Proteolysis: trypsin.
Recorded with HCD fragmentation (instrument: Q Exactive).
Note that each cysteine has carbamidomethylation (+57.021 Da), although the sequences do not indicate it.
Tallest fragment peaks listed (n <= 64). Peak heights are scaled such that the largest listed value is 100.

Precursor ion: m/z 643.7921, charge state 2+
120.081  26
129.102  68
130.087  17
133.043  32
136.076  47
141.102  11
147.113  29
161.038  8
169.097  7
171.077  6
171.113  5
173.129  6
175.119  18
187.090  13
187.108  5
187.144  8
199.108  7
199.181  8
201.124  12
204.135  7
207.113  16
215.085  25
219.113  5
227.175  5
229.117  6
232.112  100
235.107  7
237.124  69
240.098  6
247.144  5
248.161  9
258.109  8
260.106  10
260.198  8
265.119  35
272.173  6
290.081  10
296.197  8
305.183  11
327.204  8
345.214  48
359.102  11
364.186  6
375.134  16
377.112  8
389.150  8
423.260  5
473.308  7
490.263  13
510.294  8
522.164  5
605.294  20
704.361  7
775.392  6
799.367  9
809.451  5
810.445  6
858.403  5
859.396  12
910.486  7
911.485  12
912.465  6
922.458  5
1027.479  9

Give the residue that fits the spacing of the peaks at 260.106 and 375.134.
Gap: 115.028 | Match: aspartate (D) | Residue mass: 115.027

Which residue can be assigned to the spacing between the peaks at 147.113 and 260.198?
Delta = 113.085; match: leucine or isoleucine (L/I) (residue mass 113.084).

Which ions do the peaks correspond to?
147.113 is y1 +K; 260.198 is y2 +I; 423.260 is y3 +Y; 510.294 is y4 +S; 799.367 is y6 +CE; 1027.479 is y8 +DL; 260.106 is b2 +CV; 375.134 is b3 +D; 129.102 is y1-H2O; 130.087 is y1-NH3; 133.043 is a1; 232.112 is a2; 359.102 is int. CES-H2O; 364.186 is int. SYI; 377.112 is int. CES; 389.150 is int. DLC; 136.076 is Imm-Y

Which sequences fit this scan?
{"CVDLCESYIK": "99%"}

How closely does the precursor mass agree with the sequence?
A theoretical m/z of 643.7914 puts the error at +1.1 ppm.

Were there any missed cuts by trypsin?
No missed cleavages.